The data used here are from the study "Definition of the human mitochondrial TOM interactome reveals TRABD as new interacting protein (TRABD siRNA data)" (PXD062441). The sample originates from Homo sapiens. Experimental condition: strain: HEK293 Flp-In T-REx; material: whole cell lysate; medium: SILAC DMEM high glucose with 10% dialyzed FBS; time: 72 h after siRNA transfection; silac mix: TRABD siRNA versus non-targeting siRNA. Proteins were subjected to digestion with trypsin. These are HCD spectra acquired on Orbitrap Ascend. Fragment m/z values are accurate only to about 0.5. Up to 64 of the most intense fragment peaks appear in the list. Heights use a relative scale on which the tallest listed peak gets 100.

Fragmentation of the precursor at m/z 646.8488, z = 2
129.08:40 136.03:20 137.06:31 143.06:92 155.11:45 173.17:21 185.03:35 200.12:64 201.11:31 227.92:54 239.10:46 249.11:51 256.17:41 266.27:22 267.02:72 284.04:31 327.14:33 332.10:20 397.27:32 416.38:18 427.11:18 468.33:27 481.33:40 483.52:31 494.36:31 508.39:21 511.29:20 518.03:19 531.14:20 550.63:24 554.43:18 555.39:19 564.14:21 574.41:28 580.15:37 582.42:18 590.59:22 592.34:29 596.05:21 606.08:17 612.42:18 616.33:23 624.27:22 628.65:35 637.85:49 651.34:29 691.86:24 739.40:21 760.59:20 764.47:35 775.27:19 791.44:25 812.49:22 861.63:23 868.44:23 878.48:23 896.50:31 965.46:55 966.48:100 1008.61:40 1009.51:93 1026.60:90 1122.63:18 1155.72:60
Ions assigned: 155.11 is y1 +K(+8.01), 284.04 is y2 +E, 397.27 is y3 +L, 511.29 is y4 +N, 624.27 is y5 +L, 812.49 is y7 +TS, 1026.60 is y9 +TL, 1155.72 is y10 +E, 267.02 is b2 +HE, 481.33 is b4 +TL, 582.42 is b5 +T, 896.50 is b8 +SLN, 1009.51 is b9 +L, 137.06 is y1-H2O, 249.11 is b2-H2O, 651.34 is b6-H2O, 878.48 is b8-H2O, 239.10 is a2, 868.44 is a8, 637.85 is p-H2O++
Best match: HETLTSLNLEK(+8.01) - 0.99
Precursor mass error: -2.5 ppm; Share of listed intensity explained: 38%; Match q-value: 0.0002; Source protein: Protein FAM162A (FAM162A, Q96A26); Location: 129-139; Protein's organism: Homo sapiens; Measured neutral mass: 1291.683 Da; Stretches of unproven order: T3-L4